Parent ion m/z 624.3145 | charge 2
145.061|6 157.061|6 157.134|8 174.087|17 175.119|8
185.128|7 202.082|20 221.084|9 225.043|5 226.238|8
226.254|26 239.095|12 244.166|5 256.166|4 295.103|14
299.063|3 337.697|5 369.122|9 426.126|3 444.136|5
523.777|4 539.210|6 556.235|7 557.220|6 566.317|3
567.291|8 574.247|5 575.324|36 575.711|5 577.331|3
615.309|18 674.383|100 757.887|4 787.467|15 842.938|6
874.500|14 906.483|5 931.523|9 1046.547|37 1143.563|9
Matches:
* NSN(deam)GSLPTSTIR (prob. 99%)
Error: -0.7 ppm
Share of listed intensity explained: 60%
Bond coverage: 8 of 11
Source protein: Succinate dehydrogenase [ubiquinone] flavoprotein subunit 1, mitochondrial (SDH1-1, O82663)
Protein positions: 491-502
Precursor neutral mass: 1246.614 Da
Ion assignments:
175.119	y1 +R
577.331	y5
674.383	y6 +P
337.697	y6++
787.467	y7 +L
874.500	y8 +S
931.523	y9 +G
1046.547	y10 +N(deam)
523.777	y10++
567.291	y11++ +S
202.082	b2 +NS
574.247	b6
444.136	b5-NH3
556.235	b6-H2O
557.220	b6-NH3
174.087	a2
615.309	p-H2O++
145.061	internal GS

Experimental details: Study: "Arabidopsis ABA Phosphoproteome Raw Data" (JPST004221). Taxonomy: Arabidopsis thaliana. Experimental condition: strain: Col-0; genotype: wild type; material: root; treatment: abscisic acid (ABA); dose: 50 µM; time: 0 min; extract: phosphopeptide enrichment (HAMMOC). Peptides were generated by digestion with trypsin. Setup: Q Exactive, HCD.